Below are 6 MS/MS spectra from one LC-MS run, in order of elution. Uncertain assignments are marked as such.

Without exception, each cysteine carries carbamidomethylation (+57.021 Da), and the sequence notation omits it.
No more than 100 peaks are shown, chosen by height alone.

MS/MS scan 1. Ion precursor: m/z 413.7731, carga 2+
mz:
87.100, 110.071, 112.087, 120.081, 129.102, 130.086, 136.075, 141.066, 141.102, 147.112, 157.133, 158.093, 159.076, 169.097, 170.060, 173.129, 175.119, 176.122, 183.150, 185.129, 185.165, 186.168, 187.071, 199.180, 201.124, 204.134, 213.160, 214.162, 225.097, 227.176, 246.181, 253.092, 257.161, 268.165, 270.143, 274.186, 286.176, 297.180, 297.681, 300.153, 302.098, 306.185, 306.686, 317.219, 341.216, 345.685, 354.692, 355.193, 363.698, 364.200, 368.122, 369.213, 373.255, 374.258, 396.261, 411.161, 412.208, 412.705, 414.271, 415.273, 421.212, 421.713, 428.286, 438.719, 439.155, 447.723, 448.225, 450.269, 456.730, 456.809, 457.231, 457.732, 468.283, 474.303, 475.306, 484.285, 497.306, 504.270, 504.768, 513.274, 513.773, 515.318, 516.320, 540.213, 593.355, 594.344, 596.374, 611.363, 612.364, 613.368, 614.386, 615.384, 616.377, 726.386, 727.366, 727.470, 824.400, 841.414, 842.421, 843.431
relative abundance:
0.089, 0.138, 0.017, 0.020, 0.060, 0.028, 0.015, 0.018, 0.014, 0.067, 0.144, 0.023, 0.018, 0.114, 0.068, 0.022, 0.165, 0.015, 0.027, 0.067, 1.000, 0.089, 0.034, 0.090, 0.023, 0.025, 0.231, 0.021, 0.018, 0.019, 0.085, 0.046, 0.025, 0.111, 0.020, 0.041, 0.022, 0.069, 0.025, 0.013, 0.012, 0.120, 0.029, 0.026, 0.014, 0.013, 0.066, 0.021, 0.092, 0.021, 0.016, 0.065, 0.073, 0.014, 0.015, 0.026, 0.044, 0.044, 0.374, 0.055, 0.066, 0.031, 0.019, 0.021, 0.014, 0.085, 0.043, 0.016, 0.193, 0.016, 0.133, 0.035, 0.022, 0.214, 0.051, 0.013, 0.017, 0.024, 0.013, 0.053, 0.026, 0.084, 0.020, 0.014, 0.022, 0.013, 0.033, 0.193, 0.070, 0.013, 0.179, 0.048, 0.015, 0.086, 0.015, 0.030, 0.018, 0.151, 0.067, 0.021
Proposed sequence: VIVTPAVK
Estimated confidence: 90%
Protein match: Large ribosomal subunit protein uL3 (rplC, Q1LI37)
Organism: Cupriavidus metallidurans
Measured neutral mass: 825.532 Da
Order not shown by the fragments: T4-P5
Annotated peaks:
129.102,y1-H2O
130.086,y1-NH3
147.112,y1
185.165,a2
186.168,a2+i
213.160,b2
214.162,b2+i
246.181,y2
268.165,internal PAV
270.143,internal TPA
317.219,y3
369.213,internal VTPA
396.261,y4-H2O
497.306,y5-H2O
515.318,y5
516.320,y5+i
596.374,y6-H2O
614.386,y6
615.384,y6+i
727.470,y7

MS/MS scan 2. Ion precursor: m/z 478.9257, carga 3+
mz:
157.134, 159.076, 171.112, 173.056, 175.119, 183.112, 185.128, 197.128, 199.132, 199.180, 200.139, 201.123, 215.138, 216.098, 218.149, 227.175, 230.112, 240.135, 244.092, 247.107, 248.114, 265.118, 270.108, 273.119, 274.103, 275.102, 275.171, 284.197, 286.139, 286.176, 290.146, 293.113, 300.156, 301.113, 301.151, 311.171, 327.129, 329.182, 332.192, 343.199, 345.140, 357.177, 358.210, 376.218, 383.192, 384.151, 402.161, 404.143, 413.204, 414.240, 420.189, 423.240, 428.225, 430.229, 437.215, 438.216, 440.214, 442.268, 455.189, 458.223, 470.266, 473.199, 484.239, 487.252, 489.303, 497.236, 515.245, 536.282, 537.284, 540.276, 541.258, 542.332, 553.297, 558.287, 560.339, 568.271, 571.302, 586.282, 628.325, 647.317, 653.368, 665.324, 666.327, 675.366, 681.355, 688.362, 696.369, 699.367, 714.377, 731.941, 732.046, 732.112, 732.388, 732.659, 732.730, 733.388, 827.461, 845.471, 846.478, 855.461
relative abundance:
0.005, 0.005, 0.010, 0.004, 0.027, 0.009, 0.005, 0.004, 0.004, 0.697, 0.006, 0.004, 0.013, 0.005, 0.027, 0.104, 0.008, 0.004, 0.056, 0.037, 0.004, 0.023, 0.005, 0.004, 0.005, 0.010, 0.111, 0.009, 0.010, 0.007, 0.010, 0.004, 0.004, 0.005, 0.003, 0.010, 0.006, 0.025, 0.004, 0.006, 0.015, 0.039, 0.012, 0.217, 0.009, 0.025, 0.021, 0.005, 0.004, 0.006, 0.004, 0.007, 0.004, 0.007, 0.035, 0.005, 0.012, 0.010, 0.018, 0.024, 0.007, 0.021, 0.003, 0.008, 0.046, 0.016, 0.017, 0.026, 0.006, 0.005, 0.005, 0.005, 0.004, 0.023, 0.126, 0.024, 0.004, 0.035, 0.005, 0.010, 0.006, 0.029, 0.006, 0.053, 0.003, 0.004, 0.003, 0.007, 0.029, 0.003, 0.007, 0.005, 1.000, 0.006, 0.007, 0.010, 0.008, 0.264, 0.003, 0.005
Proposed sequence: no confident match
Measured neutral mass: 1433.755 Da
Part of the spectrum fits: IIGDAITGAK (2+), giving y2 218.149, b2 227.175, y3 275.171, b3 284.197, y4 376.218, y5 489.303, y6 560.339, y7 675.366, y8 732.388, y9 845.471

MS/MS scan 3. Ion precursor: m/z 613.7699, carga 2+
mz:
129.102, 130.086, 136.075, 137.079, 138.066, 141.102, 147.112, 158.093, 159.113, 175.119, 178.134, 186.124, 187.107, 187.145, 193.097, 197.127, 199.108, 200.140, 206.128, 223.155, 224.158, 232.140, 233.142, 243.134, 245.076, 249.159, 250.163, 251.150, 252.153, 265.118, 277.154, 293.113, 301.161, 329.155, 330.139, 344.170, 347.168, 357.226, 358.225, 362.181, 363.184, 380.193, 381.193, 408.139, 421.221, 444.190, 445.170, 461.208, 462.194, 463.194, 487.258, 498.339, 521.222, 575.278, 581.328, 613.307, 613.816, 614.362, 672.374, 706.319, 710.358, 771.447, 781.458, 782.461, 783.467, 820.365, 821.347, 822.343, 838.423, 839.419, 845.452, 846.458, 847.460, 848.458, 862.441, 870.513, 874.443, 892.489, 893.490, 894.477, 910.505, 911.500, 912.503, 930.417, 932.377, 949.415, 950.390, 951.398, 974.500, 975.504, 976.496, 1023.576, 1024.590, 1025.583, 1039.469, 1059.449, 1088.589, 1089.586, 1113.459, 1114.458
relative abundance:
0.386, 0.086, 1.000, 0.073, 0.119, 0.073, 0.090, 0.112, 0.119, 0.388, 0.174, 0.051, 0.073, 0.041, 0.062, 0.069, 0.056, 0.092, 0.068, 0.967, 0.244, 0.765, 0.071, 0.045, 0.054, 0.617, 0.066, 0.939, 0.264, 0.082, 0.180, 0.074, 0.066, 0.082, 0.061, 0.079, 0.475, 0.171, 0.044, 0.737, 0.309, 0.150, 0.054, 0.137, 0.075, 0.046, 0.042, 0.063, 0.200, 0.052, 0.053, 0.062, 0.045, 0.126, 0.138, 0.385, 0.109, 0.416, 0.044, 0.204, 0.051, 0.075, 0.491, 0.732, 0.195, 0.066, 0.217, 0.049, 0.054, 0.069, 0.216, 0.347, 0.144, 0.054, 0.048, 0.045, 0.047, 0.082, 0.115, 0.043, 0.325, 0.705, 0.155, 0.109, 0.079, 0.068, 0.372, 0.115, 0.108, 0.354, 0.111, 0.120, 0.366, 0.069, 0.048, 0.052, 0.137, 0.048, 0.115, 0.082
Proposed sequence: unassigned
Measured neutral mass: 1225.525 Da

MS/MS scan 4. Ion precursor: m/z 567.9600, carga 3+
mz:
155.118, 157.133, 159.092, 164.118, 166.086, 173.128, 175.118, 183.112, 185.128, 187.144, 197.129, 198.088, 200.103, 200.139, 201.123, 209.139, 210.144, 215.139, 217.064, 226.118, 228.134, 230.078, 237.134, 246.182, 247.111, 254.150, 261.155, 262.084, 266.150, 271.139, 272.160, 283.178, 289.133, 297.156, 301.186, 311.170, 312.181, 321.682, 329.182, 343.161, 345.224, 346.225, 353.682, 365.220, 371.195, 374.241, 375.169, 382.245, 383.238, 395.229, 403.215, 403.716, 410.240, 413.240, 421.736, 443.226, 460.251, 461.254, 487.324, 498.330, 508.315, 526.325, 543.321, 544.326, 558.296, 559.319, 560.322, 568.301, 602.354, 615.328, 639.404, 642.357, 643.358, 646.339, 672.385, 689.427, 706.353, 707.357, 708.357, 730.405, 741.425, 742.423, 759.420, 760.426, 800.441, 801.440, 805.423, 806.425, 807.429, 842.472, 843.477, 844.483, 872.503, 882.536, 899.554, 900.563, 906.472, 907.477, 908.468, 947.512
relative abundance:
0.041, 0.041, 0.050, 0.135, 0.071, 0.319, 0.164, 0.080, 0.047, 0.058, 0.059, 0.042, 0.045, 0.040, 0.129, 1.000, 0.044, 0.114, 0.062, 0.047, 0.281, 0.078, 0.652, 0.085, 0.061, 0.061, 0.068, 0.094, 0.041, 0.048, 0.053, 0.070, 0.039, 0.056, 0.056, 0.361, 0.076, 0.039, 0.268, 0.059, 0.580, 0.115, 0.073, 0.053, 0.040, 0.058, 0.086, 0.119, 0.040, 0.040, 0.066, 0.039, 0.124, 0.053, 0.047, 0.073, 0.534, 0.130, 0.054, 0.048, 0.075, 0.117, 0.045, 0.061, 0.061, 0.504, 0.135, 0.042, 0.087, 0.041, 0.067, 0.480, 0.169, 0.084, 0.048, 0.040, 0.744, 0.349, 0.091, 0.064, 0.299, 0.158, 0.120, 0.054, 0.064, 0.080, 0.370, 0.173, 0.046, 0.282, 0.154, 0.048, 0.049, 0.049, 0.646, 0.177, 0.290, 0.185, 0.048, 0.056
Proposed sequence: LASSQGDELAAQAVDVK
Estimated confidence: 65%
Other contenders: another sequence or form, probability 35%
Measured neutral mass: 1700.858 Da
Annotated peaks:
157.133,a2
185.128,b2
246.182,y2
254.150,b3-H2O
272.160,b3
321.682,y6-NH3(2+)
642.357,y6-NH3
643.358,y6-NH3+i
730.405,y7
801.440,y8

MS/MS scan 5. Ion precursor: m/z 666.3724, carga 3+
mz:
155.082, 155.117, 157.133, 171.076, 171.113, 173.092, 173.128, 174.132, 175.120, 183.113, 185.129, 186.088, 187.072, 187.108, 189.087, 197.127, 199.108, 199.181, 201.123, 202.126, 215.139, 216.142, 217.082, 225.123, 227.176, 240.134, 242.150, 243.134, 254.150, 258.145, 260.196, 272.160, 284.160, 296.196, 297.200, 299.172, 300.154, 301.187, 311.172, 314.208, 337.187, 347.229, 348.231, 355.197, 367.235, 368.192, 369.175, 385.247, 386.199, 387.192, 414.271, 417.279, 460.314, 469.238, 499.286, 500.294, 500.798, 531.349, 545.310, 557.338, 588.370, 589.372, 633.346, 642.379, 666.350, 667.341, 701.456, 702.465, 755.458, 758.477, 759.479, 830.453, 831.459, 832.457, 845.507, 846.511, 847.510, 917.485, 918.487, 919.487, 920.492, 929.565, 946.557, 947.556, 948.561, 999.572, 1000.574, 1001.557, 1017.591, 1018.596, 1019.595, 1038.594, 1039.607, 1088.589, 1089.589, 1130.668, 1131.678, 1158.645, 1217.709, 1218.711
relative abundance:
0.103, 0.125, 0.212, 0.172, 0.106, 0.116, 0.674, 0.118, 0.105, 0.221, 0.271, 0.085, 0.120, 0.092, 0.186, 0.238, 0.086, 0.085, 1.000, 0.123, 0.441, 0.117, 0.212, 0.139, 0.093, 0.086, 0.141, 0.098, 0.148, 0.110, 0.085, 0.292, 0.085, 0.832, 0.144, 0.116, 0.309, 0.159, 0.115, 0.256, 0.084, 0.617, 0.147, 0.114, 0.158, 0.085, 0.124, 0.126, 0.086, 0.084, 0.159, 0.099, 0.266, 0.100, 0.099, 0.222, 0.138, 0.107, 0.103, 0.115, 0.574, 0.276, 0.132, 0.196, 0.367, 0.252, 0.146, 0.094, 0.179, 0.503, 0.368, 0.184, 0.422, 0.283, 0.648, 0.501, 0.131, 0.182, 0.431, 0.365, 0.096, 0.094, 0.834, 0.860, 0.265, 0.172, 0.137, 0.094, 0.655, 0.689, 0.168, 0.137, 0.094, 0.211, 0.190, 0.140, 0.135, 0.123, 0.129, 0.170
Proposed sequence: ADILGLANAGGDTINAIKAAK
Estimated confidence: 55%
Other contenders: another sequence or form, probability 45%
Measured neutral mass: 1996.095 Da
Annotated peaks:
187.072,b2
201.123,y2-NH3
202.126,y2-NH3+i
272.160,a3
300.154,b3
417.279,y4
917.485,b20-NH3(2+)
929.565,y9
1158.645,y12
Probably mixed in: LSLATSGIGAISLK (2+), giving y2 260.196, b3 314.208, y3 347.229, y4 460.314, y5 531.349, y6 588.370, y7 701.456, y8 758.477, y9 845.507, y10 946.557, y11 1017.591, y13 1217.709

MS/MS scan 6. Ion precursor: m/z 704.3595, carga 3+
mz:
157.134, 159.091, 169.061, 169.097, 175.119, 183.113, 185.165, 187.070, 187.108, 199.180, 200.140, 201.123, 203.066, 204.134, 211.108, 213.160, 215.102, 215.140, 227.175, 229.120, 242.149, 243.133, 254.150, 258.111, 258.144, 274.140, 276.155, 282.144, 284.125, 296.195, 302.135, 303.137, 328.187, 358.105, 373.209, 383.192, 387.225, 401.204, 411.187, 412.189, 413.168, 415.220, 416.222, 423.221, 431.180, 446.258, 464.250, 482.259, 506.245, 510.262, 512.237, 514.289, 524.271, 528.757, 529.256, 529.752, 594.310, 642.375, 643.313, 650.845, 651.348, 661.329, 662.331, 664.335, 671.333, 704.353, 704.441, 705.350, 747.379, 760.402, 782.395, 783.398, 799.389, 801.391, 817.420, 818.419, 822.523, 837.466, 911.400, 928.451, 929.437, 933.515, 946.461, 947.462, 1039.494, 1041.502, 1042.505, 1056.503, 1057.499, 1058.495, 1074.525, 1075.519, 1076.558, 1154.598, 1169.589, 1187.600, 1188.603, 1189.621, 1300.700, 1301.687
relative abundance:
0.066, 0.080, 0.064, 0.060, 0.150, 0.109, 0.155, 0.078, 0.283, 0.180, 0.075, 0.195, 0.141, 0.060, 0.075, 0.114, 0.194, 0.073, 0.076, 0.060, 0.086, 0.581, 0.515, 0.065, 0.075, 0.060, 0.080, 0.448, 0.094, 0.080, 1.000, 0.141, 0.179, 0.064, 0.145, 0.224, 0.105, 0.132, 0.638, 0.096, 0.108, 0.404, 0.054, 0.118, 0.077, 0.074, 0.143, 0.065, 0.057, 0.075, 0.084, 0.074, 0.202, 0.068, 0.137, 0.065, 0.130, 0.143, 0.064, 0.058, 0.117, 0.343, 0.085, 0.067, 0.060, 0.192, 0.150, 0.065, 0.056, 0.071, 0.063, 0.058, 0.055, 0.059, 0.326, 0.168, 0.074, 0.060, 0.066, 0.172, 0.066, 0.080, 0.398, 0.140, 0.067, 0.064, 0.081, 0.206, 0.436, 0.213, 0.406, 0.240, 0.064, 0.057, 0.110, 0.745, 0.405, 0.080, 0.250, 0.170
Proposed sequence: no peptide assigned
Measured neutral mass: 2110.057 Da

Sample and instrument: The biological source of the sample is Cupriavidus metallidurans CH34. Conditions of this sample: medium: Tris-buffered mineral salt medium with sodium gluconate. Proteolysis was carried out with trypsin. Run on Orbitrap Exploris 480, fragmented with HCD.